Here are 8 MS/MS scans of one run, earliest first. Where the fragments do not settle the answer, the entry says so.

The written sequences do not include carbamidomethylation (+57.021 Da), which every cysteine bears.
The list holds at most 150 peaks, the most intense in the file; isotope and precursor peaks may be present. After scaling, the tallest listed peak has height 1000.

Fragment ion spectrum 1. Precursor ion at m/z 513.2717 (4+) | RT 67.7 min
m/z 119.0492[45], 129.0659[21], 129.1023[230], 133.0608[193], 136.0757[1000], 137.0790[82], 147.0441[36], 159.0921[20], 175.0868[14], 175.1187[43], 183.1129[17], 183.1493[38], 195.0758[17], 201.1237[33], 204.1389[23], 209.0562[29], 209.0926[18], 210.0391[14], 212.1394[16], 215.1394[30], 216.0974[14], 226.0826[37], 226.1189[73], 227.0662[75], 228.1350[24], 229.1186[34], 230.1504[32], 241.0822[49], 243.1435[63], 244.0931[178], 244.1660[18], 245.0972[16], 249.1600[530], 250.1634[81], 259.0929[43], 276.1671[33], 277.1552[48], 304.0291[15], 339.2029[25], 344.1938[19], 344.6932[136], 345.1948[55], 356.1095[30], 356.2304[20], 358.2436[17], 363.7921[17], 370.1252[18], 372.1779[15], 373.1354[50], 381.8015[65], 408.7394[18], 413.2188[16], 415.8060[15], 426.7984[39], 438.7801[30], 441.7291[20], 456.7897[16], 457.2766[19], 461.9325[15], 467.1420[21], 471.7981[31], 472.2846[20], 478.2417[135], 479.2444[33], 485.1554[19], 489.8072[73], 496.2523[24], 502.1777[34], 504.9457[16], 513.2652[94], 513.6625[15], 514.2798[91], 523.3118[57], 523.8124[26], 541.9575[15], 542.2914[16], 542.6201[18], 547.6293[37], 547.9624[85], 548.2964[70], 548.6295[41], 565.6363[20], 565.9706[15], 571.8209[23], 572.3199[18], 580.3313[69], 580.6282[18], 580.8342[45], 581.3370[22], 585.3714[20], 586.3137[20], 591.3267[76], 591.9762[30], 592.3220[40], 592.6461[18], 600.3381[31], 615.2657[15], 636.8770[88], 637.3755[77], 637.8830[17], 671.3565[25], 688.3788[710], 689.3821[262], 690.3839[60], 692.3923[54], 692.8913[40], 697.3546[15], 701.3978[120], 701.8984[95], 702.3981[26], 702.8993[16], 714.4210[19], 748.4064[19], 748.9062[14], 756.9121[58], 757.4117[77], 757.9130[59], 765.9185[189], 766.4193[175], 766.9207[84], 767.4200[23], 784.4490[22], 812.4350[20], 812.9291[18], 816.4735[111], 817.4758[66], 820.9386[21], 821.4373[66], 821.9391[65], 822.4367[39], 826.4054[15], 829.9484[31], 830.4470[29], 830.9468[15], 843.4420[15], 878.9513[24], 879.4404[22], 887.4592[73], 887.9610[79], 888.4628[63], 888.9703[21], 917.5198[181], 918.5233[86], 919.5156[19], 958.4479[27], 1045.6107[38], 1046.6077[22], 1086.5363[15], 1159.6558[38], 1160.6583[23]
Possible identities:
- YIDQEELNKTKPIW[Oxidation]TR, probability 90%
Fragment ions: 136.0757 (Y immonium); 137.0790 (Y immonium isotope); 159.0921 (W immonium); 175.1187 (y1); 201.1237 (int ID-CO); 212.1394 (int KT-H2O); 216.0974 (int DQ-CO); 228.1350 (int LN); 229.1186 (int ID); 230.1504 (int KT); 241.0822 (int EE-H2O); 243.1435 (int NK); 244.0931 (int DQ); 245.0972 (int DQ isotope); 249.1600 (a2); 250.1634 (a2 isotope); 259.0929 (int EE); 276.1671 (y2); 277.1552 (b2); 344.1938 (int NKT); 344.6932 (y5^2+); 345.1948 (y5^2+ isotope); 356.2304 (int LNK); 358.2436 (int KTK); 372.1779 (int EEL); 373.1354 (int DQE); 408.7394 (y6^2+); 413.2188 (int PIW[Oxidation]); 457.2766 (int LNKT); 478.2417 (y3); 479.2444 (y3 isotope); 502.1777 (int DQEE); 523.3118 (y8^2+); 523.8124 (y8^2+ isotope); 571.8209 (y9-NH3^2+); 572.3199 (y9-NH3^2+ isotope); 580.3313 (y9^2+); 580.8342 (y9^2+ isotope); 581.3370 (y9^2+ 2nd isotope); 591.3267 (y4); 591.9762 (y14^3+); 636.8770 (y10^2+); 637.3755 (y10^2+ isotope); 637.8830 (y10^2+ 2nd isotope); 671.3565 (y5-NH3); 688.3788 (y5); 689.3821 (y5 isotope); 690.3839 (y5 2nd isotope); 692.3923 (y11-H2O^2+); 692.8913 (y11-H2O^2+ isotope); 701.3978 (y11^2+); 701.8984 (y11^2+ isotope); 702.3981 (y11^2+ 2nd isotope); 702.8993 (y11^2+ 3rd isotope); 756.9121 (y12-H2O^2+); 757.4117 (y12-NH3^2+); 757.9130 (y12-NH3^2+ isotope); 765.9185 (y12^2+); 766.4193 (y12^2+ isotope); 766.9207 (y12^2+ 2nd isotope); 767.4200 (y12^2+ 3rd isotope); 816.4735 (y6); 817.4758 (y6 isotope); 820.9386 (y13-H2O^2+); 821.4373 (y13-NH3^2+); 821.9391 (y13-NH3^2+ isotope); 822.4367 (y13-NH3^2+ 2nd isotope); 829.9484 (y13^2+); 830.4470 (y13^2+ isotope); 830.9468 (y13^2+ 2nd isotope); 878.9513 (b14-H2O^2+); 879.4404 (b14-NH3^2+); 887.4592 (y14^2+); 887.9610 (y14^2+ isotope); 888.4628 (y14^2+ 2nd isotope); 888.9703 (y14^2+ 3rd isotope); 917.5198 (y7); 918.5233 (y7 isotope); 1045.6107 (y8); 1046.6077 (y8 isotope); 1159.6558 (y9); 1160.6583 (y9 isotope)

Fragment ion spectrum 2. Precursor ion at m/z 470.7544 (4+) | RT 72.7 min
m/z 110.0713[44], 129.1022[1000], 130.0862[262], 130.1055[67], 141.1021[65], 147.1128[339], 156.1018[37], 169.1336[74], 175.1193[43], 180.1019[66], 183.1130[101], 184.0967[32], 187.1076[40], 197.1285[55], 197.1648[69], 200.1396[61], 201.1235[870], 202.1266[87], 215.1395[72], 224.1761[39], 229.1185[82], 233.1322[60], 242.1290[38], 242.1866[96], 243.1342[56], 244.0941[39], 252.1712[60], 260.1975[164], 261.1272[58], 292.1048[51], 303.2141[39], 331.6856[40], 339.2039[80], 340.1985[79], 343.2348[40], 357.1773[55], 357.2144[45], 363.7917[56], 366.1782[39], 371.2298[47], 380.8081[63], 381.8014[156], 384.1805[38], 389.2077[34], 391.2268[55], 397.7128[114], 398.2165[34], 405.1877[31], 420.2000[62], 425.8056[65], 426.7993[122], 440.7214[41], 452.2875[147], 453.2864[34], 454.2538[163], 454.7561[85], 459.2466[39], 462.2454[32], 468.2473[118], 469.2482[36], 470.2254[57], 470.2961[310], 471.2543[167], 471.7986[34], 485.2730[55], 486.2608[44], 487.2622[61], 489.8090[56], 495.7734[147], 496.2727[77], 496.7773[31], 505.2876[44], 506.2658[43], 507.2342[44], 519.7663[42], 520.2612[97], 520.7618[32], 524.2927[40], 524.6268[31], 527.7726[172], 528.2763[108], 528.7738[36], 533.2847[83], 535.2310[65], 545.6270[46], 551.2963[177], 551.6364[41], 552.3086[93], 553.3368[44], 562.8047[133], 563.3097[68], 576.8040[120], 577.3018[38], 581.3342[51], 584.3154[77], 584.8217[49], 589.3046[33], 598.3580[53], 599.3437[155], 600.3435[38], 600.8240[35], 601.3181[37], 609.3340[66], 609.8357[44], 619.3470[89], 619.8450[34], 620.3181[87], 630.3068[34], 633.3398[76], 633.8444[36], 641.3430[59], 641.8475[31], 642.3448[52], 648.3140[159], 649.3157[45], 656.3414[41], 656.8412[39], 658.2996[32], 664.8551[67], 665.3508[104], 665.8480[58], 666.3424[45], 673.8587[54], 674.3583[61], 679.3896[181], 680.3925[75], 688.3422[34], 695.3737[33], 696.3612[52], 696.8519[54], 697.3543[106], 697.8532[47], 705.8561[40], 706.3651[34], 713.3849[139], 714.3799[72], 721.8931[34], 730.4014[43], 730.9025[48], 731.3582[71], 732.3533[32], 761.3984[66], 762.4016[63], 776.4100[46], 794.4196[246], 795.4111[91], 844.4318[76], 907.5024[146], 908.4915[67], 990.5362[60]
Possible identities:
- DIKLENLM[Oxidation]LDKD[Dehydrated]GHIK, probability 45%
- DLKLENLM[Oxidation]LDKD[Dehydrated]GHIK, probability 45%
Fragment ions for the leading candidate: 110.0713 (H immonium); 129.1022 (y1-H2O); 130.0862 (y1-NH3); 130.1055 (y1-H2O isotope); 147.1128 (y1); 201.1235 (a2); 202.1266 (a2 isotope); 215.1395 (int LE-CO); 229.1185 (b2); 233.1322 (int LM[Oxidation]-CO); 242.1866 (y2-H2O); 243.1342 (int LE); 244.0941 (int EN); 260.1975 (y2); 261.1272 (int LM[Oxidation]); 292.1048 (int D[Dehydrated]GH); 331.6856 (y6-NH3^2+); 339.2039 (b3-H2O); 340.1985 (y6^2+); 357.1773 (int LEN); 357.2144 (b3); 371.2298 (int KLE); 397.7128 (y7^2+); 398.2165 (y7^2+ isotope); 405.1877 (int D[Dehydrated]GHI); 420.2000 (int KD[Dehydrated]GH); 452.2875 (b4-H2O); 453.2864 (b4-H2O isotope); 454.2538 (y8^2+); 454.7561 (parent-CH4SO^4+); 485.2730 (int KLEN); 487.2622 (b8^2+); 495.7734 (y9-CH4SO^2+); 496.2727 (y9-CH4SO^2+ isotope); 496.7773 (y9-CH4SO^2+ 2nd isotope); 527.7726 (y9^2+); 528.2763 (y9^2+ isotope); 528.7738 (y9^2+ 2nd isotope); 533.2847 (y5-H2O); 551.2963 (y5); 581.3342 (b5-H2O); 584.3154 (y10^2+); 584.8217 (y10^2+ isotope); 599.3437 (b5); 600.3435 (b5 isotope); 601.3181 (b10^2+); 609.3340 (y11-CH4SO^2+); 609.8357 (y11-CH4SO^2+ isotope); 641.3430 (y11^2+); 641.8475 (y11^2+ isotope); 665.3508 (b11^2+); 665.8480 (b11^2+ isotope); 673.8587 (y12-CH4SO^2+); 674.3583 (y12-CH4SO^2+ isotope); 679.3896 (y6); 680.3925 (y6 isotope); 695.3737 (b6-H2O); 696.3612 (b6-NH3); 696.8519 (y12-H2O^2+); 697.3543 (y12-NH3^2+); 697.8532 (y12-NH3^2+ isotope); 705.8561 (y12^2+); 713.3849 (b6); 776.4100 (y7-H2O); 794.4196 (y7); 907.5024 (y8); 990.5362 (y9-CH4SO)

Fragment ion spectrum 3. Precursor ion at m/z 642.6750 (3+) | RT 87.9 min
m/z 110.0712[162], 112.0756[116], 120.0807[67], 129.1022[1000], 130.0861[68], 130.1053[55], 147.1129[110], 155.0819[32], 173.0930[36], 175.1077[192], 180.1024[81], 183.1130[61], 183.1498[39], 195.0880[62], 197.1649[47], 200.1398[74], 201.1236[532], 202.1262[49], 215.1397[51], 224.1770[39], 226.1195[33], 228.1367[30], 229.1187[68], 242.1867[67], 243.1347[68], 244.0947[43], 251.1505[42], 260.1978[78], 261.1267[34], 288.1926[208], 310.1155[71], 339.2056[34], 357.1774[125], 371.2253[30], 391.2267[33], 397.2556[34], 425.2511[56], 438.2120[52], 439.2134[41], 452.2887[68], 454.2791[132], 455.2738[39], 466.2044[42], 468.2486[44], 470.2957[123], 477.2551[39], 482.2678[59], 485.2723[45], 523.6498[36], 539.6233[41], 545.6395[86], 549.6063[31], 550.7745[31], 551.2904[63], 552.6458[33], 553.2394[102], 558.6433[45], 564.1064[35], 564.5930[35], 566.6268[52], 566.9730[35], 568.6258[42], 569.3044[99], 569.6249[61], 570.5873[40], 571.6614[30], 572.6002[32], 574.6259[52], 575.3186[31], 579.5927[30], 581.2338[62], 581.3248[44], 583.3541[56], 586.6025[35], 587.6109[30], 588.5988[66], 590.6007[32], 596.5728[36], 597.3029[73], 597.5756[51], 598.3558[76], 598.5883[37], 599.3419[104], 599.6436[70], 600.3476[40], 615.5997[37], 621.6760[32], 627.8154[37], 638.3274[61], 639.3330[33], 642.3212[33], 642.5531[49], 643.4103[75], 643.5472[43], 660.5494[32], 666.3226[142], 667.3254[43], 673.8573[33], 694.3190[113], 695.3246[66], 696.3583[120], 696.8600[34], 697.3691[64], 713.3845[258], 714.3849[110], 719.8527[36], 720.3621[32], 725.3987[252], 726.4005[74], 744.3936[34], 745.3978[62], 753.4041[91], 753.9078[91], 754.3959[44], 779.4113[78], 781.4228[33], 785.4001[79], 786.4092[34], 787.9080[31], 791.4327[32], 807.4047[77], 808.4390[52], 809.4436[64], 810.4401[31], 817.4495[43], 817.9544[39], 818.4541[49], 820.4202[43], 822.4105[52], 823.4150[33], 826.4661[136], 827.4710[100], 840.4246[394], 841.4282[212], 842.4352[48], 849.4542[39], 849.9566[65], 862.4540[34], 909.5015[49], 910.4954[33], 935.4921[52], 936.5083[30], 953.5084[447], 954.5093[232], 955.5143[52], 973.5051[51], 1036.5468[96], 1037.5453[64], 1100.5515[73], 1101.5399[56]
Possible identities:
- DIKLENLM[Oxidation]LDK[Formyl]DGHIK, probability 45%
- DLKLENLM[Oxidation]LDK[Formyl]DGHIK, probability 45%
Fragment ions for the leading candidate: 110.0712 (H immonium); 129.1022 (y1-H2O); 130.0861 (y1-NH3); 130.1053 (y1-H2O isotope); 147.1129 (y1); 195.0880 (int GH); 200.1398 (int NL-CO); 201.1236 (a2); 202.1262 (a2 isotope); 215.1397 (int LE-CO); 228.1367 (int NL); 229.1187 (b2); 242.1867 (y2-H2O); 243.1347 (int LE); 244.0947 (int EN); 251.1505 (int HI); 260.1978 (y2); 261.1267 (int LM[Oxidation]); 310.1155 (int DGH); 339.2056 (b3-H2O); 357.1774 (int LEN); 397.2556 (y3); 452.2887 (b4-H2O); 454.2791 (y4); 466.2044 (int K[Formyl]DGH); 468.2486 (y8-H2O^2+); 470.2957 (b4); 477.2551 (y8^2+); 485.2723 (int KLEN); 550.7745 (y9^2+); 551.2904 (y5-H2O); 569.3044 (y5); 581.3248 (b5-H2O); 599.3419 (b5); 600.3476 (b5 isotope); 696.3583 (b6-NH3); 713.3845 (b6); 714.3849 (b6 isotope); 719.8527 (y12-H2O^2+); 725.3987 (y6); 726.4005 (y6 isotope); 753.4041 (y13-CH4SO^2+); 753.9078 (y13-CH4SO^2+ isotope); 785.4001 (y13^2+); 809.4436 (b7-NH3); 810.4401 (b7-NH3 isotope); 817.4495 (y14-CH4SO^2+); 817.9544 (y14-CH4SO^2+ isotope); 818.4541 (y14-CH4SO^2+ 2nd isotope); 822.4105 (y7-H2O); 823.4150 (y7-H2O isotope); 826.4661 (b7); 827.4710 (b7 isotope); 840.4246 (y7); 841.4282 (y7 isotope); 842.4352 (y7 2nd isotope); 849.4542 (y14^2+); 849.9566 (y14^2+ isotope); 909.5015 (b8-CH4SO); 935.4921 (y8-H2O); 953.5084 (y8); 954.5093 (y8 isotope); 955.5143 (y8 2nd isotope); 973.5051 (b8); 1036.5468 (y9-CH4SO); 1037.5453 (y9-CH4SO isotope); 1100.5515 (y9)

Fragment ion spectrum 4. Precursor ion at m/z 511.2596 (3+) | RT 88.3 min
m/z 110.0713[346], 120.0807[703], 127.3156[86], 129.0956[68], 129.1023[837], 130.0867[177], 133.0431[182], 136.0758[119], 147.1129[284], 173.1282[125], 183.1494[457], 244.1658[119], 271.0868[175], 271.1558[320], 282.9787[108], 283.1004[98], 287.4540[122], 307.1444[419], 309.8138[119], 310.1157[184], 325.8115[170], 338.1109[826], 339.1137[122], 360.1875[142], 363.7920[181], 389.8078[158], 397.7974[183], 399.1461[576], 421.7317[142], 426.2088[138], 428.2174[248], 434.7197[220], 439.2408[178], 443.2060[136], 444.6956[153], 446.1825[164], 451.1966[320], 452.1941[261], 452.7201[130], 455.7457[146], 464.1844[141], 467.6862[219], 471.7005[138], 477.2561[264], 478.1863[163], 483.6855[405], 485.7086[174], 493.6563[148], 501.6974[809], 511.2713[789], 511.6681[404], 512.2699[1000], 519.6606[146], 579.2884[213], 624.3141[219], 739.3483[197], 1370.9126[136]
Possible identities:
- [Formyl]-DGHIKITDFGLCK, probability 85%
Fragment ions: 110.0713 (H immonium); 120.0807 (F immonium); 129.1023 (y1-H2O); 130.0867 (y1-NH3); 133.0431 (C(cam) immonium); 147.1129 (y1); 307.1444 (y2); 310.1157 (a3); 338.1109 (b3); 339.1137 (b3 isotope); 451.1966 (b4); 477.2561 (y4); 579.2884 (b5); 624.3141 (y5); 739.3483 (y6)

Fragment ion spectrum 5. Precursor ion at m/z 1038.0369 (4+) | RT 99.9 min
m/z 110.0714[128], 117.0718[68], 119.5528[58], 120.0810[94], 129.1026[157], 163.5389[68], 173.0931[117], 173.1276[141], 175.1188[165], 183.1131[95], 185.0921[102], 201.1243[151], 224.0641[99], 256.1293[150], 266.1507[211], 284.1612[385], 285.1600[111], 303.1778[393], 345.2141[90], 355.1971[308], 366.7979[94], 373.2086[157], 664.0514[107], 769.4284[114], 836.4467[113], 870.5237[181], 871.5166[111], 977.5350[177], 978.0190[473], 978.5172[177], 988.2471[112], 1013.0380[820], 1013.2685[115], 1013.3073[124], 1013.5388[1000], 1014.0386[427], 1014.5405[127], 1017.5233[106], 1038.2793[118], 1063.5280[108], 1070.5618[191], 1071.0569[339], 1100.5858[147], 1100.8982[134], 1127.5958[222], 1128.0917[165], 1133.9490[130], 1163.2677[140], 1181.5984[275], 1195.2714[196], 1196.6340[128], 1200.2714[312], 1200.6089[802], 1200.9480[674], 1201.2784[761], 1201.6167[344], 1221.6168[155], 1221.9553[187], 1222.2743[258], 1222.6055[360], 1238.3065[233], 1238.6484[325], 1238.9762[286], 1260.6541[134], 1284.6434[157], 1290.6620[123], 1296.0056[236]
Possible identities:
- VTTALGGSVLTGRTM[Oxidation]HCHLDAPANAISVCRDAAQVVVAGR with an M+1 precursor, probability 80%
Fragment ions: 110.0714 (H immonium); 173.1276 (a2); 175.1188 (y1); 183.1131 (b2-H2O); 201.1243 (b2); 284.1612 (b3-H2O); 303.1778 (y3); 345.2141 (a4); 355.1971 (b4-H2O); 373.2086 (b4); 836.4467 (y16^2+); 870.5237 (y9); 977.5350 (y19^2+); 1013.0380 (y20^2+); 1013.5388 (y20^2+ isotope); 1014.0386 (y20^2+ 2nd isotope); 1014.5405 (y20^2+ 3rd isotope); 1070.5618 (y21^2+); 1071.0569 (y21^2+ isotope); 1221.6168 (y35^3+); 1221.9553 (y35^3+ isotope); 1284.6434 (y12-NH3)

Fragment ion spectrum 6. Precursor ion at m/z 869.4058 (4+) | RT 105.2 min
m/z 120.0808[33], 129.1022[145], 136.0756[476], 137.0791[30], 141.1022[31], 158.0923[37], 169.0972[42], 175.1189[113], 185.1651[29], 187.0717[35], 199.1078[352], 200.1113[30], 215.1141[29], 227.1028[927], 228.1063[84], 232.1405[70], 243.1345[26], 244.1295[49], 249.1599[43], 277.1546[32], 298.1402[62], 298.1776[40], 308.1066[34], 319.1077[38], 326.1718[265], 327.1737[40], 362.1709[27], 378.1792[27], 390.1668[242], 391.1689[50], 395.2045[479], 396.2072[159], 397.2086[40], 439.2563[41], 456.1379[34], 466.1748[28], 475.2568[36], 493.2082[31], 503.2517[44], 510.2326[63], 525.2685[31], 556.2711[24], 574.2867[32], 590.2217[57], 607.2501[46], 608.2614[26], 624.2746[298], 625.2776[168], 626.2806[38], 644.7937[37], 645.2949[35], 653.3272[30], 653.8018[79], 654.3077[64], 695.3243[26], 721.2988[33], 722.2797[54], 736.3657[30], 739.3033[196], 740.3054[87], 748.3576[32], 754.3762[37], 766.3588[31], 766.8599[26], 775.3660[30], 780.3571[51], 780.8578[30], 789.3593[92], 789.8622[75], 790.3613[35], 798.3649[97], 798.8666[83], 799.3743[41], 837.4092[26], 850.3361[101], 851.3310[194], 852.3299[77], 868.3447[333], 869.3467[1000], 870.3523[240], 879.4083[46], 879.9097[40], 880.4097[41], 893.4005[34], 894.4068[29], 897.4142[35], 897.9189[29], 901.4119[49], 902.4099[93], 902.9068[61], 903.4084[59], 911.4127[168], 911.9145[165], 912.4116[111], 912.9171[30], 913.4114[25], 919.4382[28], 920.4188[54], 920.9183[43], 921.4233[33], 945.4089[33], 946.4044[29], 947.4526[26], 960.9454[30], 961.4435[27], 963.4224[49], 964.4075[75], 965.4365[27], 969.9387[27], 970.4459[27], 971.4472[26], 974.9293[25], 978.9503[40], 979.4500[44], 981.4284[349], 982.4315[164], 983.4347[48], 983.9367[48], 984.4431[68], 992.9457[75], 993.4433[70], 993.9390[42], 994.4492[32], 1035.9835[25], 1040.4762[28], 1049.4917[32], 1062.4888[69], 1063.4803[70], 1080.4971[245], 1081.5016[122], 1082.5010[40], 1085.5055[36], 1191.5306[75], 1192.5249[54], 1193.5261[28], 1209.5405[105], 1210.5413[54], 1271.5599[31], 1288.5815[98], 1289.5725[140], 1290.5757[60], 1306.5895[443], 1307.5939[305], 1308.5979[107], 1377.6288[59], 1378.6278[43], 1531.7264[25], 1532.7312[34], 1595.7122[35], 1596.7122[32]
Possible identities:
- EGIKD[Dehydrated]GATM[Oxidation]KTFCGTPEYLAPEVLEDNDYGR, probability 70%
- EGIKDGAT[Dehydrated]M[Oxidation]KTFCGTPEYLAPEVLEDNDYGR, probability 15%
Fragment ions for the leading candidate: 120.0808 (F immonium); 136.0756 (Y immonium); 137.0791 (Y immonium isotope); 141.1022 (int AP-CO); 158.0923 (y1-NH3); 169.0972 (int AP); 175.1189 (y1); 187.0717 (b2); 199.1078 (int TP); 200.1113 (int TP isotope); 215.1141 (y2-NH3); 227.1028 (int PE); 228.1063 (int PE isotope); 232.1405 (y2); 243.1345 (int LE); 249.1599 (int YL-CO); 277.1546 (int YL); 298.1402 (int APE); 308.1066 (int FC); 319.1077 (int CGT); 326.1718 (int PEV); 327.1737 (int PEV isotope); 378.1792 (y3-NH3); 390.1668 (int PEY); 391.1689 (int PEY isotope); 395.2045 (y3); 396.2072 (y3 isotope); 397.2086 (int APEV); 439.2563 (int PEVL); 466.1748 (int TFCG); 493.2082 (y4-NH3); 503.2517 (int PEYL); 510.2326 (y4); 525.2685 (b5); 574.2867 (int PEYLA); 607.2501 (y5-NH3); 624.2746 (y5); 625.2776 (y5 isotope); 626.2806 (y5 2nd isotope); 644.7937 (y11-H2O^2+); 645.2949 (y11-H2O^2+ isotope); 653.3272 (b7); 653.8018 (y11^2+); 654.3077 (y11^2+ isotope); 721.2988 (y6-H2O); 722.2797 (y6-NH3); 736.3657 (b8-H2O); 739.3033 (y6); 740.3054 (y6 isotope); 754.3762 (b8); 789.3593 (b15-H2O^2+); 789.8622 (b15-H2O^2+ isotope); 790.3613 (b15-H2O^2+ 2nd isotope); 798.3649 (b15^2+); 798.8666 (b15^2+ isotope); 799.3743 (b15^2+ 2nd isotope); 837.4092 (b9-CH4SO); 850.3361 (y7-H2O); 901.4119 (b9); 902.4099 (b17-H2O^2+); 902.9068 (b17-H2O^2+ isotope); 903.4084 (b17-H2O^2+ 2nd isotope); 911.4127 (b17^2+); 911.9145 (b17^2+ isotope); 912.4116 (b17^2+ 2nd isotope); 912.9171 (b17^2+ 3rd isotope); 963.4224 (y8-H2O); 964.4075 (y8-NH3); 981.4284 (y8); 982.4315 (y8 isotope); 983.4347 (y8 2nd isotope); 992.9457 (b18^2+); 993.4433 (b18^2+ isotope); 993.9390 (b18^2+ 2nd isotope); 994.4492 (b18^2+ 3rd isotope); 1040.4762 (b19-H2O^2+); 1049.4917 (b19^2+); 1062.4888 (y9-H2O); 1063.4803 (y9-NH3); 1080.4971 (y9); 1081.5016 (y9 isotope); 1082.5010 (y9 2nd isotope); 1191.5306 (y10-H2O); 1192.5249 (y10-H2O isotope); 1193.5261 (y10-H2O 2nd isotope); 1209.5405 (y10); 1210.5413 (y10 isotope); 1288.5815 (y11-H2O); 1289.5725 (y11-NH3); 1290.5757 (y11-NH3 isotope); 1306.5895 (y11); 1307.5939 (y11 isotope); 1308.5979 (y11 2nd isotope); 1377.6288 (y12); 1378.6278 (y12 isotope); 1531.7264 (b15-CH4SO); 1532.7312 (b15-CH4SO isotope); 1595.7122 (b15); 1596.7122 (b15 isotope)

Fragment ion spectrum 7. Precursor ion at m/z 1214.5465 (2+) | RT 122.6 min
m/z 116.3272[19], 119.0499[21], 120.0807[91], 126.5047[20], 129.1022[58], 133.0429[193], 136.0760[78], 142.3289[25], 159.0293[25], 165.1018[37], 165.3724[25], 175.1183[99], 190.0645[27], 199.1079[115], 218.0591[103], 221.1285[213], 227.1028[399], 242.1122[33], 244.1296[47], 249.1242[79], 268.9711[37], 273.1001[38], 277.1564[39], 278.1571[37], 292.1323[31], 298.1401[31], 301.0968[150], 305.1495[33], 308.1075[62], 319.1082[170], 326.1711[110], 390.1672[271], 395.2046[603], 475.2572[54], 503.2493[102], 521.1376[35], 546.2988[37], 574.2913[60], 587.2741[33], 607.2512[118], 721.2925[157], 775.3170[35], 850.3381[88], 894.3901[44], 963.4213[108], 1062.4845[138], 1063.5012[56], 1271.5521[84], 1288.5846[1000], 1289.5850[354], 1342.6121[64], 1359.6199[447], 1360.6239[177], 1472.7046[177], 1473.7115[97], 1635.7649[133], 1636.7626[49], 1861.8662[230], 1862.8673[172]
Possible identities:
- TFCGTPEYLAPEVLED[Dehydrated]NDYGR, probability 70%
- TFCGTPEYLAPEVLEDND[Dehydrated]YGR, probability 20%
Fragment ions for the leading candidate: 120.0807 (F immonium); 133.0429 (C(cam) immonium); 136.0760 (Y immonium); 175.1183 (y1); 190.0645 (int CG-CO); 199.1079 (int TP); 218.0591 (int CG); 221.1285 (a2); 227.1028 (int PE); 249.1242 (b2); 277.1564 (int YL); 298.1401 (int APE); 301.0968 (int CGT-H2O); 308.1075 (int FC); 319.1082 (int CGT); 326.1711 (int PEV); 390.1672 (int PEY); 395.2046 (y3); 503.2493 (int PEYL); 574.2913 (int PEYLA); 607.2512 (y5-NH3); 721.2925 (y6); 775.3170 (b7-H2O); 850.3381 (y7); 963.4213 (y8); 1062.4845 (y9); 1271.5521 (y11-NH3); 1288.5846 (y11); 1289.5850 (y11 isotope); 1359.6199 (y12); 1360.6239 (y12 isotope); 1472.7046 (y13); 1473.7115 (y13 isotope); 1635.7649 (y14); 1636.7626 (y14 isotope); 1861.8662 (y16); 1862.8673 (y16 isotope)

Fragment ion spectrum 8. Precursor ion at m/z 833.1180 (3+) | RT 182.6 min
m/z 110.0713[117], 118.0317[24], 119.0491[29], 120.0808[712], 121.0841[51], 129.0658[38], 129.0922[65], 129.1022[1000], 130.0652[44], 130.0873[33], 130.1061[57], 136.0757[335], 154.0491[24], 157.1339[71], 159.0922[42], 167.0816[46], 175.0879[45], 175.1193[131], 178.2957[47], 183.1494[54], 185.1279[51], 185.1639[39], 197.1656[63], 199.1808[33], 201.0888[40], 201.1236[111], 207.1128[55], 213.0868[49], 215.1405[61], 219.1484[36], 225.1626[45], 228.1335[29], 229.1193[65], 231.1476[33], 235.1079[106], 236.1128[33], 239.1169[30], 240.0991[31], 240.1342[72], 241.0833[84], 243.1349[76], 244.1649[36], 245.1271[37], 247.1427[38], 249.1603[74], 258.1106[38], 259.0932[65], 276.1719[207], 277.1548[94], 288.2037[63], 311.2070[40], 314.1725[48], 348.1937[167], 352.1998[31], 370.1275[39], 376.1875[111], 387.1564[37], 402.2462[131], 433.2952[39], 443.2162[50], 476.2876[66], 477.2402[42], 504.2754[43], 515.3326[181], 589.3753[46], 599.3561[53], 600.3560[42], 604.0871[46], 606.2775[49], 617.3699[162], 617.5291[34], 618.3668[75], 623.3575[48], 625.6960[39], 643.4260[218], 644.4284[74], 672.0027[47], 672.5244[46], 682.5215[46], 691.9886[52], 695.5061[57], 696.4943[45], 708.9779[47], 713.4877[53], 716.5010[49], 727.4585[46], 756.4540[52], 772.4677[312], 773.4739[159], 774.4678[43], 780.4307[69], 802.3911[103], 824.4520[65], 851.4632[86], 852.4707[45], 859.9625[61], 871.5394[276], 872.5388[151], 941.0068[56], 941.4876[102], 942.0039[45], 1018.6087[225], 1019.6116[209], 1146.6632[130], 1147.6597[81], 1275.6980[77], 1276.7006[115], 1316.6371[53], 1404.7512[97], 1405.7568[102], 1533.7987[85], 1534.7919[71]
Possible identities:
- [Formyl]-SIFKIYAIEEEQFVEKLNLR, probability 80%
Fragment ions: 120.0808 (F immonium); 121.0841 (F immonium isotope); 136.0757 (Y immonium); 157.1339 (int AI-CO); 175.1193 (y1); 185.1279 (int AI); 201.1236 (a2); 207.1128 (int YA-CO); 215.1405 (int IE-CO); 219.1484 (int FV-CO); 228.1335 (int LN); 229.1193 (b2); 235.1079 (int YA); 236.1128 (int YA isotope); 240.0991 (int EQ-H2O); 241.0833 (int EE-H2O); 243.1349 (int IE); 247.1427 (int FV); 249.1603 (int IY-CO); 258.1106 (int EQ); 259.0932 (int EE); 276.1719 (int FK); 277.1548 (int IY); 288.2037 (y2); 314.1725 (int AIE); 348.1937 (a3); 376.1875 (b3); 402.2462 (y3); 443.2162 (int AIEE); 476.2876 (a4); 504.2754 (b4); 515.3326 (y4); 589.3753 (a5); 599.3561 (b5-H2O); 600.3560 (b5-H2O isotope); 617.3699 (b5); 643.4260 (y5); 644.4284 (y5 isotope); 772.4677 (y6); 773.4739 (y6 isotope); 780.4307 (b6); 851.4632 (b7); 852.4707 (b7 isotope); 871.5394 (y7); 872.5388 (y7 isotope); 1018.6087 (y8); 1019.6116 (y8 isotope); 1146.6632 (y9); 1147.6597 (y9 isotope); 1275.6980 (y10); 1276.7006 (y10 isotope); 1404.7512 (y11); 1405.7568 (y11 isotope); 1533.7987 (y12); 1534.7919 (y12 isotope)

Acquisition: The sample was taken from Homo sapiens. Sample details: strain: HEK293T; material: cells; genotype: HA-AKT1 overexpression; time: 48 h post transfection; extract: HA immunoprecipitation, AKT1 gel band. The peptides result from digestion with trypsin. Instrument = Orbitrap Fusion Lumos; fragmentation = HCD.